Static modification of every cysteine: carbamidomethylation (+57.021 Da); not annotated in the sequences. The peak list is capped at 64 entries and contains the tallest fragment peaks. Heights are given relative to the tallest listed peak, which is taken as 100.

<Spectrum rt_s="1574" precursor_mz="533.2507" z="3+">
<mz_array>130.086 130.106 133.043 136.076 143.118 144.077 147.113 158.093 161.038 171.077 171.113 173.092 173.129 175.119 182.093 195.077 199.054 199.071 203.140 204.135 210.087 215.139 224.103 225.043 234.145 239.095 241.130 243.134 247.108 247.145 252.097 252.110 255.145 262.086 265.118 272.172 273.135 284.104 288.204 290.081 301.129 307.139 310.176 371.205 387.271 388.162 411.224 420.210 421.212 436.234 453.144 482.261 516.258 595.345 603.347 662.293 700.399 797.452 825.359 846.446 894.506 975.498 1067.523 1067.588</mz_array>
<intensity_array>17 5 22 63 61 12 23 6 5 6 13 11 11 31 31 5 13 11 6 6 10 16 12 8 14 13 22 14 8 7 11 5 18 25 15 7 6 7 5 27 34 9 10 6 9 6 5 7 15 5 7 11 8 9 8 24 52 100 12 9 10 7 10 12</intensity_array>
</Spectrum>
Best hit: AVCEYEGGHLATYK
Confidence in the match: high
Calculated monoisotopic mass: 1596.7242 Da
Mass error: +3.8 ppm
Explained intensity: 26%
Bond coverage: 8 of 13
Neutral mass: 1596.730 Da
Order not shown by the fragments: A1-V2, C3-Y5, G7-H9
Fragment annotation:
- y1-NH3, 130.086
- imm. C(cam), 133.043
- imm. Y, 136.076
- a2, 143.118
- y1, 147.113
- b2, 171.113
- int GGH, 252.110
- y2, 310.176
- y3, 411.224
- int CEY, 453.144
- y4, 482.261
- y5, 595.345
- y8, 846.446
- y9, 975.498

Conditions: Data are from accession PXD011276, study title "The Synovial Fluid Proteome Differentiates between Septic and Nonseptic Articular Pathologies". The sample is from Equus caballus. The peptides come from proteins digested with trypsin. The instrument used was Q Exactive.